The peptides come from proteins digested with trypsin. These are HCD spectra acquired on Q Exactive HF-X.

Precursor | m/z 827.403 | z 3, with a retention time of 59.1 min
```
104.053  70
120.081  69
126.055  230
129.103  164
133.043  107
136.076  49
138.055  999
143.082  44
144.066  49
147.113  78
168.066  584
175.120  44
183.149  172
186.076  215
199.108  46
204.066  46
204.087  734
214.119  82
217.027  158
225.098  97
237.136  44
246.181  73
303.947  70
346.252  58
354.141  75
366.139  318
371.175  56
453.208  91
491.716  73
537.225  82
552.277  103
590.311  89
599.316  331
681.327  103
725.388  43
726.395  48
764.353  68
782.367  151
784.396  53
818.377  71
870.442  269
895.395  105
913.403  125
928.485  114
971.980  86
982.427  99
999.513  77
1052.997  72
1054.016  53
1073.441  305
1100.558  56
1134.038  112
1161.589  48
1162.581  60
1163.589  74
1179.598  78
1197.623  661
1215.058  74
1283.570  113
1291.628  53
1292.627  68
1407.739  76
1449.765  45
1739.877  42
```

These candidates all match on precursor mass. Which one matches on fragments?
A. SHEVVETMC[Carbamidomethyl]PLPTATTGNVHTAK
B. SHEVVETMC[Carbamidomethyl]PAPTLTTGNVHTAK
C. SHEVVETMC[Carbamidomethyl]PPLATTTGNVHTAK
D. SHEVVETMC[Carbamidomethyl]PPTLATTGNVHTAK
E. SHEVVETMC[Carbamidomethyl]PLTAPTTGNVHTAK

Answer: A
Compare the matched b and y ions: 19 for A, 14 for B, 15 for C, 15 for D and 17 for E.

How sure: very high, 99%
Assignments: y_12 (1197.623) | y_12^2+ (599.316) | b_9 (1073.441) | y_1-18 (129.103) | b_7 (782.367) | b_8 (913.403) | y_9 (928.485) | b_11 (1283.570) | imm(C(cam)) (133.043) | b_8-18 (895.395) | b_5 (552.277) | b_6 (681.327) | b_2 (225.098) | b_4 (453.208) | y_12-18^2+ (590.311) | b_9^2+ (537.225) | y_1 (147.113) | y_12-18 (1179.598) | y_10 (999.513) | y_14 (1407.739) | b_3 (354.141) | b_15-18^2+ (818.377) | imm(M) (104.053) | b_7-18 (764.353) | int(C[Carbamidomethyl]PL) (371.175) | y_11 (1100.558) | y_15^2+ (784.396) | y_7 (726.395)